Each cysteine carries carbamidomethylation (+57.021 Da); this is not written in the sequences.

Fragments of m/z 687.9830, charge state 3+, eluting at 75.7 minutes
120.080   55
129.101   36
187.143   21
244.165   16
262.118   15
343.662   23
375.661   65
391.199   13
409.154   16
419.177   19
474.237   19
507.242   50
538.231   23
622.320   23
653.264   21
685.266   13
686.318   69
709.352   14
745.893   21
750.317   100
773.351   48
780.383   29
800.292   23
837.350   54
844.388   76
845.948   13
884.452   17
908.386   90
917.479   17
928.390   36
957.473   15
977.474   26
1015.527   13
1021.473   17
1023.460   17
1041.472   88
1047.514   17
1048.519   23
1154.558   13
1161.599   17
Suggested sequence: GGFM(ox)EFDKLIASPDMM(diox)PK
Conf.: uncertain, 60%
Close rivals: GGFM(ox)EFDKLIASPDM(diox)MPK (outside chance, 25%)
Positional isomers that this scan does not fully resolve.
Neutral mass: 2060.927 Da
Ions assigned (first sequence): 120.080 [imm(F)], 129.101 [y1-H2O+], 244.165 [y2+], 262.118 [b3+], 375.661 [y6++], 391.199 [FDK internal], 409.154 [b4+], 419.177 [y7++], 653.264 [y5+], 685.266 [b6+], 750.317 [y6+], 800.292 [b7+], 837.350 [y7+], 908.386 [y8+], 928.390 [b8+], 977.474 [b9-CH4SO+], 1021.473 [y9+], 1023.460 [b9-H2O+], 1041.472 [b9+], 1154.558 [b10+], 1161.599 [b11-CH4SO+]

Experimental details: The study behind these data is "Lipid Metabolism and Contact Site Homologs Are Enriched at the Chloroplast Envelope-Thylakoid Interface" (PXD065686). The specimen is from Lathyrus oleraceus. Recorded for this sample: material: chloroplast membrane fraction; extract: sucrose gradient membrane fraction, in-gel tryptic digest. Proteolytic enzyme: trypsin. Mass spectrometer: Orbitrap Eclipse.